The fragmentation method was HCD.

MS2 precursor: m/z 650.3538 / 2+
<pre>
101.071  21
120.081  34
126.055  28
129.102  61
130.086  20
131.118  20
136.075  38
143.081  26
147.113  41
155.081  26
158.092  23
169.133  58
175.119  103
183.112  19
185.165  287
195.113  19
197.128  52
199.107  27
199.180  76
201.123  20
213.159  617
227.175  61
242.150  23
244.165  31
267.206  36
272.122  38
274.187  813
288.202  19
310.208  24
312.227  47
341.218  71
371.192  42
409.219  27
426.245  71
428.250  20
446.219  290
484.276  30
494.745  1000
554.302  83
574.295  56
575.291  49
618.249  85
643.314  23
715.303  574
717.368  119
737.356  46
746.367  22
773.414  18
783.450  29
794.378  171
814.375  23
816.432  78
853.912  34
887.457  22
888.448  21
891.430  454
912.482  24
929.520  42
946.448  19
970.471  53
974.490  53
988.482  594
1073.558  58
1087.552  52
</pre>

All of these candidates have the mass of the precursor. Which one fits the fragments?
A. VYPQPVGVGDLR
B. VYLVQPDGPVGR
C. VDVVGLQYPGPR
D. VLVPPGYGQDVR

The answer is VLVPPGYGQDVR, option D.

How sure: 0.99
Fragment ions:
immonium Q	101.071
immonium Y	136.075
PG internal	155.081
y1-NH3	158.092
VP-CO internal	169.133
y1	175.119
a2	185.165
PP internal	195.113
VP internal	197.128
b2	213.159
y2	274.187
b3	312.227
y8^2+	446.219
y9^2+	494.745
y5	574.295
PGYGQD internal	618.249
y6	737.356
y7	794.378
y8	891.430
y9-H2O	970.471
y9	988.482
y10	1087.552